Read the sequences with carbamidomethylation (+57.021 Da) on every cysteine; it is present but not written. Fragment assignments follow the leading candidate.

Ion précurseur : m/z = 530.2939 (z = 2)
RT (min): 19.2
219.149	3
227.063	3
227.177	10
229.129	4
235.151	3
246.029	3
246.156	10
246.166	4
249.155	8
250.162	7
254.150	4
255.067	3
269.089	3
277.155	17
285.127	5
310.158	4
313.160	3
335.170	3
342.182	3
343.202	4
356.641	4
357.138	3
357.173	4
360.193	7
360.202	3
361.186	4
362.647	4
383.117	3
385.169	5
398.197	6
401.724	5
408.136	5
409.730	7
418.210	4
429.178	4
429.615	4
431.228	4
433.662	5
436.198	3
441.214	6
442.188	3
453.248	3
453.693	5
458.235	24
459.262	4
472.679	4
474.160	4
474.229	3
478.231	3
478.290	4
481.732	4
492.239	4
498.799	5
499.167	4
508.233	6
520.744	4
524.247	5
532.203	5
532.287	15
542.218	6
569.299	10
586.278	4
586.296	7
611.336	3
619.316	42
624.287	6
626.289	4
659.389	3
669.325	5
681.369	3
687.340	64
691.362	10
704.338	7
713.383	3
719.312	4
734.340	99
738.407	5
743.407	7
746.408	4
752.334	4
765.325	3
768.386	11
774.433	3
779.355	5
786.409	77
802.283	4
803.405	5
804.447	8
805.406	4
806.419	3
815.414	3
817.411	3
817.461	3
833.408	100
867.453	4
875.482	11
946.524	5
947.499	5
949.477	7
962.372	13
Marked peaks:
246.156: y2 +AR
360.202: y3 +N
431.228: y4 +A
532.287: y5 +T
619.316: y6 +S
310.158: y6++
734.340: y7 +D
833.408: y8 +V
227.177: b2 +LL
229.129: y2-NH3
815.414: y8-H2O
611.336: b6-H2O
867.453: b9-H2O
Peptide: LLVDSTANAR
Probability: 99%
Alternative assignments: none close
Modifications: none
Elemental formula: C44H78N14O16
Calculated mass: 1058.5720 Da
Backbone bonds with an ion: 7 of 9
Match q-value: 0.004
From protein: HTH marR-type domain-containing protein (BruAb2_0549, Q578G8)
Protein's organism: Brucella abortus
Precursor neutral mass: 1058.573 Da

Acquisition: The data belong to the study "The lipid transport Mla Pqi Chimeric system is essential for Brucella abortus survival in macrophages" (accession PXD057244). The analysed material came from Brucella abortus. Sample conditions: material: cell lysate; extract: Strep-tag affinity pull-down of MpcA (MagStrep XT beads). Proteolysis: trypsin. These spectra were measured on timsTOF Pro.